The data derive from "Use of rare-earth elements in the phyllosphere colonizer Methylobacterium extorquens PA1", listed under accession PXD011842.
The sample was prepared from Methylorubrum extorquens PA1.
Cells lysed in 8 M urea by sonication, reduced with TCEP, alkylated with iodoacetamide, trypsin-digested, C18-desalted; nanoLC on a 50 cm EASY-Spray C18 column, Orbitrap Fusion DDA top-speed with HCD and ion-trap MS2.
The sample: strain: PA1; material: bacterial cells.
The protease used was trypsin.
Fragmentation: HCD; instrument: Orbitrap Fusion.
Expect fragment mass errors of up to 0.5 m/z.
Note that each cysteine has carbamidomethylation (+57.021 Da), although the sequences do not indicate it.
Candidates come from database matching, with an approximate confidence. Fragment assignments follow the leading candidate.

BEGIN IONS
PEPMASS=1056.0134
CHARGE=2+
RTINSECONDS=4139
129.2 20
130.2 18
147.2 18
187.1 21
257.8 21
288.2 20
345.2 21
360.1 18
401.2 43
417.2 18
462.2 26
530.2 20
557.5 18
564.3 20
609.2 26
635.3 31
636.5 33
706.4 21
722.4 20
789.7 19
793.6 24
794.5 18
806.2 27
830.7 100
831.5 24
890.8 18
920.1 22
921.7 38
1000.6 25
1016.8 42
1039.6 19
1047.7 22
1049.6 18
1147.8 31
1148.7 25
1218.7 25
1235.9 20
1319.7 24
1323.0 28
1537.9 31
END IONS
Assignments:
- 288.2: y(2) +IR
- 417.2: y(3) +E
- 635.3: y(5) +FA
- 793.6: y(7) +GT
- 921.7: y(9) +GA
- 1049.6: y(10) +Q
- 129.2: b(2) +GA
- 257.8: b(3) +E
- 462.2: b(5) +GF
- 557.5: b(6)-18
Best hit: GAEGFLGSASGQQGAGTFAEIR
Conf.: 0.90
PTMs: none
Chemical formula: C90H139N27O32
Monoisotopic mass: 2110.0079 Da
Cleavages seen: 9 of 21
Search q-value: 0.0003
Taxon: Methylorubrum extorquens
Precursor neutral mass: 2110.012 Da